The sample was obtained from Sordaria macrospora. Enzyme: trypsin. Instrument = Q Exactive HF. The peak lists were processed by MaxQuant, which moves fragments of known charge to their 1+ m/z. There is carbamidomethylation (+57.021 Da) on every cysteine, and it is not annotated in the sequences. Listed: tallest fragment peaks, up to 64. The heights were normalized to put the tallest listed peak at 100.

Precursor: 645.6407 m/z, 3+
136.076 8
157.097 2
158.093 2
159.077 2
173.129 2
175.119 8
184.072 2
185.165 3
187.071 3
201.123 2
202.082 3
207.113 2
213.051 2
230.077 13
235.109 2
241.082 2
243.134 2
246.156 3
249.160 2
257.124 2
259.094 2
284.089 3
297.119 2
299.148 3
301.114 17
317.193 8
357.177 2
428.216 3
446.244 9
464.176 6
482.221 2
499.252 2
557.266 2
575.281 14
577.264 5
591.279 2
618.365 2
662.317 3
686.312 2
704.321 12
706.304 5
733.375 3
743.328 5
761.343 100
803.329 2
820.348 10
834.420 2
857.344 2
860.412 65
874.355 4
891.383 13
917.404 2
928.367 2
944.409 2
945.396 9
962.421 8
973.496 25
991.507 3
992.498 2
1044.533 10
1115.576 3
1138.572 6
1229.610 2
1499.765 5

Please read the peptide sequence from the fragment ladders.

The neutral mass calculated from the precursor m/z 645.6407 and charge 3+ is 1933.900 Da.

Stepping through the y ions from the C-terminus, beginning from water plus a proton (19.018):
y1 175.119: +156.101 = R
y2 246.156: +71.037 = A
y3 317.193: +71.037 = A
y5 575.281: +258.088 = tentatively E + E
y6 704.321: +129.040 = E
y7 761.343: +57.022 = G
y8 860.412: +99.069 = V
y9 973.496: +113.084 = L/I
y10 1044.533: +71.037 = A
y11 1115.576: +71.043 = A
y12 1229.610: +114.034 = N
Last y -> MH+ (whole peptide): 705.30 = an unresolved gap

b fragments, read from the N-terminus, starting with one proton (1.007):
b2 230.077: +229.070 = a gap that may be D + N (this step gives no order)
b3 301.114: +71.037 = A
b4 464.176: +163.062 = Y
b5 577.264: +113.088 = L/I
b6 706.304: +129.040 = E
b7 820.348: +114.044 = N
b8 891.383: +71.035 = A
b9 962.421: +71.038 = A

What the steps support is <gap 229.070>AYLENAALVGE<gap 258.088>AAR; they leave the rest open. Any L could be I.

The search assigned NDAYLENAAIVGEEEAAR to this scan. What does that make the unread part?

Gap 229.070 -> ND (229.070)
Gap 258.088 -> EE (258.085)
Peptide mass: 1933.902 Da (calculated).

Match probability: 99%
Matched peaks: 136.076 imm Y; 157.097 VG internal; 158.093 y1-NH3; 159.077 DA-CO internal; 175.119 y1; 187.071 DA internal; 202.082 a2; 207.113 AY-CO internal; 213.051 b2-NH3; 230.077 b2; 235.109 AY internal; 241.082 EE-H2O internal; 243.134 LE internal; 246.156 y2; 257.124 NAA internal; 259.094 EE internal; 284.089 b3-NH3; 301.114 b3; 317.193 y3; 357.177 LEN internal; 428.216 LENA internal; 464.176 b4; 557.266 y5-H2O; 575.281 y5; 577.264 b5; 686.312 y6-H2O; 704.321 y6; 706.304 b6; 743.328 y7-H2O; 761.343 y7; 803.329 b7-NH3; 820.348 b7; 860.412 y8; 874.355 b8-NH3; 891.383 b8; 944.409 b9-H2O; 945.396 b9-NH3; 962.421 b9; 973.496 y9; 1044.533 y10; 1115.576 y11; 1229.610 y12